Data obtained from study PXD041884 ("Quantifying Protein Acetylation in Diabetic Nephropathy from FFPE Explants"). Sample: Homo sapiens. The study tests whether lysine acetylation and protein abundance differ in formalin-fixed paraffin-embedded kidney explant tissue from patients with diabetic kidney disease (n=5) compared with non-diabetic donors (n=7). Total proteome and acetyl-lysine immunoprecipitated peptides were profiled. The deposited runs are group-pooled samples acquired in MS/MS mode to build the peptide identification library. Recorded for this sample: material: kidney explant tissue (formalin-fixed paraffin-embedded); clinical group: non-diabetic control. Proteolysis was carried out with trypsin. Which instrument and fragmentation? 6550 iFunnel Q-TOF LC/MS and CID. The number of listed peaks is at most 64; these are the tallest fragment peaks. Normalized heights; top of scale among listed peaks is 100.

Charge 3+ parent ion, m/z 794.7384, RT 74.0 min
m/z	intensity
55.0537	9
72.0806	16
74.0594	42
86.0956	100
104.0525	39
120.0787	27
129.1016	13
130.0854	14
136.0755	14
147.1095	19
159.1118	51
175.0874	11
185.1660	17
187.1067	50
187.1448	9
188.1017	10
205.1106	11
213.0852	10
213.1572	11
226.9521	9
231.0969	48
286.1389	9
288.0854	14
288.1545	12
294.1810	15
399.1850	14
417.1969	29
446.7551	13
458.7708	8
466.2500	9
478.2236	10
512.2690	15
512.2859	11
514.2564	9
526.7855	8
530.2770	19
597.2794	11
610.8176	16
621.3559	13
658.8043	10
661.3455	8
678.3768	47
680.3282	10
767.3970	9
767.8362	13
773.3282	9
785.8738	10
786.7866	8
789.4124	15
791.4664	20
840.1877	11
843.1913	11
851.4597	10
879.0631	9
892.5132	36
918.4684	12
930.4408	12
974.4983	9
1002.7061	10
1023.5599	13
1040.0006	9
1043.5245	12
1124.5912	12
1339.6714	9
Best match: SVTELN[Deamidated]GDIITNTMTLGDIVFK
Probability: 0.90
Chemical formula: C104H172N24O37S | Calculated mass: 2381.2036 Da | Intensity explained: 72% | Backbone bonds with an ion: 14 of 21 | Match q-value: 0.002 | Precursor neutral mass: 2381.193 Da
Fragment assignments:
55.0537	9	?
72.0806	16	imm V
74.0594	42	y1(2+)
86.0956	100	imm L/I
104.0525	39	imm M
120.0787	27	imm F
129.1016	13	y1-H2O
130.0854	14	y1-NH3
136.0755	14	?
147.1095	19	?
159.1118	51	a2
175.0874	11	?
185.1660	17	int(IV-CO)
187.1067	50	b2
187.1448	9	?
188.1017	10	?
205.1106	11	?
213.0852	10	int(TE-H2O)
213.1572	11	int(IV)
226.9521	9	?
231.0969	48	int(TE)
286.1389	9	int(LN[Deamidated]G)
288.0854	14	?
288.1545	12	b3
294.1810	15	y2
399.1850	14	b4-H2O
417.1969	29	b4
446.7551	13	y8(2+)
458.7708	8	?
466.2500	9	?
478.2236	10	?
512.2690	15	b5-H2O
512.2859	11	y9(2+)
514.2564	9	?
526.7855	8	?
530.2770	19	b5
597.2794	11	?
610.8176	16	y11-H2O(2+)
621.3559	13	y5
658.8043	10	?
661.3455	8	y6-NH3
678.3768	47	y6
680.3282	10	?
767.3970	9	?
767.8362	13	?
773.3282	9	?
785.8738	10	?
786.7866	8	?
789.4124	15	?
791.4664	20	y7
840.1877	11	?
843.1913	11	?
851.4597	10	?
879.0631	9	?
892.5132	36	y8
918.4684	12	y17-NH3(2+)
930.4408	12	b9
974.4983	9	y18-H2O(2+)
1002.7061	10	?
1023.5599	13	y9
1040.0006	9	?
1043.5245	12	b10
1124.5912	12	y10
1339.6714	9	y12